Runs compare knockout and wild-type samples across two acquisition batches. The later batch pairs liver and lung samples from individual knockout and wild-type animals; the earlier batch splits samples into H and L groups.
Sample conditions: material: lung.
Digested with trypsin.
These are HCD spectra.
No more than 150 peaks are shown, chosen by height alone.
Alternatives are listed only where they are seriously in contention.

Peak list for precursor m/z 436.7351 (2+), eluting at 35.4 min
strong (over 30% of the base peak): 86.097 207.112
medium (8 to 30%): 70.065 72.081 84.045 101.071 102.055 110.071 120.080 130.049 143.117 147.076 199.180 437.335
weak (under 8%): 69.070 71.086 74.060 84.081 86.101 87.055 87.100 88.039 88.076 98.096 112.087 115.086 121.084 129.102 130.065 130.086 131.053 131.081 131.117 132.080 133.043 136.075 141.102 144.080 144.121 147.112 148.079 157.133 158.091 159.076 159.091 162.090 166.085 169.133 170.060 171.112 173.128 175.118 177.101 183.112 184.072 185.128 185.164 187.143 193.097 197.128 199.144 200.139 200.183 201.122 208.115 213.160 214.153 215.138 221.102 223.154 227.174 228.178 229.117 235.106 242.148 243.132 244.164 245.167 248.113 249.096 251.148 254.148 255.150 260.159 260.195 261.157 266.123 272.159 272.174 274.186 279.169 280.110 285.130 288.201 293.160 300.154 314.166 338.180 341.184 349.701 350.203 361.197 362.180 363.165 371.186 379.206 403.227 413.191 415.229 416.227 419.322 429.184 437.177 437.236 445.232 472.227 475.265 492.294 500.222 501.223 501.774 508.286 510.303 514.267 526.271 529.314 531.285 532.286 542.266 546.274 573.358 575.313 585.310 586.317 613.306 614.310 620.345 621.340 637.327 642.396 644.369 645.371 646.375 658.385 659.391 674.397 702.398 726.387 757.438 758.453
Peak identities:
147.08,y1 +Q
260.16,y2 +L
510.30,y4 +HL
235.11,b2 +SF
363.17,b3 +Q
500.22,b4 +H
613.31,b5 +L
726.39,b6 +L
130.05,y1-NH3
242.15,y2-H2O
243.13,y2-NH3
207.11,a2
472.23,a4
585.31,a5
199.18,int LL-CO
223.15,int HL-CO
227.17,int LL
251.15,int HL
266.12,int QH
379.21,int QHL
413.19,int FQH
526.27,int FQHL
84.05,imm Q-NH3
86.10,imm L/I
101.07,imm Q
110.07,imm H
120.08,imm F
87.10,imm L/I isotope
121.08,imm F isotope
131.05,y1-NH3 isotope
148.08,y1 isotope
200.18,int LL-CO isotope
208.12,a2 isotope
228.18,int LL isotope
501.22,b4 isotope
586.32,a5 isotope
614.31,b5 isotope
Sequence: SFQHLLQ (confidence 75%)
Observed mass: 871.456 Da